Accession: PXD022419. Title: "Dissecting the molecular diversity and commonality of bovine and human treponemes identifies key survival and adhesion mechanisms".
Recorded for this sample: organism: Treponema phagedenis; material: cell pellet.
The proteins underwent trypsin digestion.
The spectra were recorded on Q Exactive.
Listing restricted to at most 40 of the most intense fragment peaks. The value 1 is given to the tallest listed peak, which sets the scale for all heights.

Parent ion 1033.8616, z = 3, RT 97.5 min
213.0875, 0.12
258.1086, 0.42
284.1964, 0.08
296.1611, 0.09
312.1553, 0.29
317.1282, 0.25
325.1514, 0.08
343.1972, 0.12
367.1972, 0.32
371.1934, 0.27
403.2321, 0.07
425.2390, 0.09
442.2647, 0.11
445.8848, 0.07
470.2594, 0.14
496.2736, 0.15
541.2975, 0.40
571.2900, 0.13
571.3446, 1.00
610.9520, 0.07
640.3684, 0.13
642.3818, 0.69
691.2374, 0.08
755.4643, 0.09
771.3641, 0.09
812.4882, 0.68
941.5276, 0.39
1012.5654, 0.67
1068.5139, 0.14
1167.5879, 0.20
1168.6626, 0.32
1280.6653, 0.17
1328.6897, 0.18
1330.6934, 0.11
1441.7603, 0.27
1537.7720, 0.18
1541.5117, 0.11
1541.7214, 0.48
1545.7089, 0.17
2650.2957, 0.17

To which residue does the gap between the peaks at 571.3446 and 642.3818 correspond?
The two peaks differ by 71.0372; this matches alanine (A), residue mass 71.0371.

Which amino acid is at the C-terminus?
Lysine, symbol K.

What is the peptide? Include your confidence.
1) ADALVAVTDSDELNMIIC(cam)GVAEGIAPDVLK [99%]

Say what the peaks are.
571.34 y5; 642.38 y6; 755.46 y7; 812.49 y8; 941.53 y9; 1012.57 y10; 1168.66 y12; 1328.69 y13; 1441.76 y14; 258.11 b3; 371.19 b4; 470.26 b5; 541.30 b6; 640.37 b7; 1545.71 b15; 343.20 a4; 442.26 a5; 213.09 int PD; 284.20 int ALV; 312.16 int PDV; 317.13 int C(cam)GV; 425.24 int PDVL

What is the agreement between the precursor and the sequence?
The deviation from the calculated m/z of 1033.8578 is +3.7 ppm.